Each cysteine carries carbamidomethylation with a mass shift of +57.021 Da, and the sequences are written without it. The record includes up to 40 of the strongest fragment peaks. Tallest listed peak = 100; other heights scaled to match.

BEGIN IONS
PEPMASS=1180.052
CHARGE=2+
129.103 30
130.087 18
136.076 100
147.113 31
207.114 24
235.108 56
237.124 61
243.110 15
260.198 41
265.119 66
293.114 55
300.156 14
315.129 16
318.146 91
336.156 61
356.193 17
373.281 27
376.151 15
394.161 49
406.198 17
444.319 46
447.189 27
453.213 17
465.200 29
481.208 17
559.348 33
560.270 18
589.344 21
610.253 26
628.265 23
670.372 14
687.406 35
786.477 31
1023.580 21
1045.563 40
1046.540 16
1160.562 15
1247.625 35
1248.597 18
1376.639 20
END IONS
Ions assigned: y1-H2O = 129.103 | y1-NH3 = 130.087 | imm(Y) = 136.076 | y1 = 147.113 | a2 = 207.114 | b2 = 235.108 | internal TY-CO = 237.124 | internal NQ = 243.110 | y2 = 260.198 | internal TY = 265.119 | internal YE = 293.114 | internal DAL = 300.156 | internal QDA = 315.129 | b3-H2O = 318.146 | b3 = 336.156 | internal LNQ = 356.193 | y3 = 373.281 | internal TYE-H2O = 376.151 | internal TYE = 394.161 | internal YEL = 406.198 | y4 = 444.319 | internal ATYE = 465.200 | b4-H2O = 481.208 | y5 = 559.348 | b5-H2O = 610.253 | b5 = 628.265 | y6-NH3 = 670.372 | y6 = 687.406 | y7 = 786.477 | y10 = 1045.563 | y12 = 1247.625 | y13 = 1376.639
First choice: YATYELNQESDGSDVQDALLK
P(correct): 99%
Other possibilities: none in contention
Mods: none; Molecular formula: C101H155N25O40; Taxon: Neurospora crassa; Observed mass: 2358.089 Da

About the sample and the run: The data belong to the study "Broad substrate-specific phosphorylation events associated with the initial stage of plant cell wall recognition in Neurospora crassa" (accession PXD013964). Taxonomy: Neurospora crassa. Sample details: strain: FGSC 2489; genotype: wild type; medium: Vogel's salts, pre-grown on 2% sucrose; treatment: D-xylose; dose: 2 mM; time: 2 minute. Proteins were proteolysed with trypsin. Mass spectrometer used: Q Exactive.